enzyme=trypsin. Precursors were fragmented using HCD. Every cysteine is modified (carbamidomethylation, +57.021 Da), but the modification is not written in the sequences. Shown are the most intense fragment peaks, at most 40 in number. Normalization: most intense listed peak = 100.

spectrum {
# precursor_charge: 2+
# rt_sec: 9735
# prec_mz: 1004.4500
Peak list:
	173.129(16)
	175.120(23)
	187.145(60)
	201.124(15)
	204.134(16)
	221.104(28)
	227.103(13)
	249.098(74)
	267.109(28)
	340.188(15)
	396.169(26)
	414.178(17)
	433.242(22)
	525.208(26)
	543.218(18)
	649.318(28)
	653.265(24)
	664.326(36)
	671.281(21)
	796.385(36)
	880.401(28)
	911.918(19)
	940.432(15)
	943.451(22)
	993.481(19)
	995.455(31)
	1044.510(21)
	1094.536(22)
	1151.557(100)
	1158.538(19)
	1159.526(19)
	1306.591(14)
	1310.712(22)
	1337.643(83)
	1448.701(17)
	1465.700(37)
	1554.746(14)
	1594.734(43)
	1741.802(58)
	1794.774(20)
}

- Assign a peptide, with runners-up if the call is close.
  [+42.0106]-SHFEQWGTLTDCVVMR
Chance of being right: 99%

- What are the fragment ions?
  y1	175.120
b2-18	249.098
b2	267.109
b3-18	396.169
b3	414.178
b4-18	525.208
b4	543.218
b5-18	653.265
y5	664.326
b5	671.281
y7	880.401
y8	993.481
parent-18^2+	995.455
y9	1094.536
y10	1151.557
y11	1337.643
y12	1465.700
y13	1594.734
y14	1741.802

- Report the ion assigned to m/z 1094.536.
  m/z 1094.536: y9, the last 9 residues (TLTDCVVMR), charge 1+.

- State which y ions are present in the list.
  y1, y5, y7, y8, y9, y10, y11, y12, y13 and y14.

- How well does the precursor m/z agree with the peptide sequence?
  Calc. m/z 1004.4562, error -6.2 ppm.